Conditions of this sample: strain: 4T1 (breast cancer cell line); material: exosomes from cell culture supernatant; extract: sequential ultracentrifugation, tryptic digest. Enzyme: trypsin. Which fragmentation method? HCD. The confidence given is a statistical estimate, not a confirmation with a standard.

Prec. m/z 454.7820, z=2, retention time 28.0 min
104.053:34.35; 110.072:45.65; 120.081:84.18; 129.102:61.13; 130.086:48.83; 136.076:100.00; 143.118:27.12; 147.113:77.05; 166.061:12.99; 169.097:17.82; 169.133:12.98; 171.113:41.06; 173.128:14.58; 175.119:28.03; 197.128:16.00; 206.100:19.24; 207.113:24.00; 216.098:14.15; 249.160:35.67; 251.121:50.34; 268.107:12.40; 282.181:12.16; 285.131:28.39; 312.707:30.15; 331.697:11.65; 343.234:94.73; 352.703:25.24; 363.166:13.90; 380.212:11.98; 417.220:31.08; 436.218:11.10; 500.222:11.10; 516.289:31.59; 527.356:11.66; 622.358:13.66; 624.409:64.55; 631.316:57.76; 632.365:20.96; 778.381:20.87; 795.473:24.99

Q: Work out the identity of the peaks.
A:
y1-H2O 129.10
y1-NH3 130.09
a2 143.12
y1 147.11
b2 171.11
PAL internal 282.18
y6++ 312.71
y3 343.23
b5-NH3 436.22
y5 527.36
y6 624.41
y8 795.47

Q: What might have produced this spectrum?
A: LGNPALPVK (very high, 99%)
Further peaks fit a co-eluting peptide: MFDVGGQR, 2+, precursor 455.22. Ions: y1 175.12, y4 417.22, y5 516.29, y6 631.32, y7 778.38